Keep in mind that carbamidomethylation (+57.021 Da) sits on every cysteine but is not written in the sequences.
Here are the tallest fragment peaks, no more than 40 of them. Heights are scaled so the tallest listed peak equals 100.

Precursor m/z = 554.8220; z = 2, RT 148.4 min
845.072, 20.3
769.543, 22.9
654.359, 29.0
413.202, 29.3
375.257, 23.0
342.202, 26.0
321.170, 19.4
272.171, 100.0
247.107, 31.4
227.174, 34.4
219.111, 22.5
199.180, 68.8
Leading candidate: LIDLPGLDPR - fairly high
PTMs: none
Chemical formula: C50H85N13O15
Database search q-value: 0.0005
Protein match: dynamin GTPase (LOC112295339, A0A2K1J1S6)
Location: 150-159
Precursor neutral mass: 1107.629 Da
Residues whose order the peaks leave open: P5-D8, P9-R10
Peak labels: 272.17 y2, 199.18 a2, 227.17 b2, 654.36 y6, 342.20 b3

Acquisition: Organism: Physcomitrium patens. The sample: material: protonema; treatment: high light; time: 1 h; mixed genotypes: wild type background (plastid roGFP2 sensor line) and gr1 knockout. Peptides were generated by digestion with trypsin. Spectra were recorded on Q Exactive using HCD fragmentation.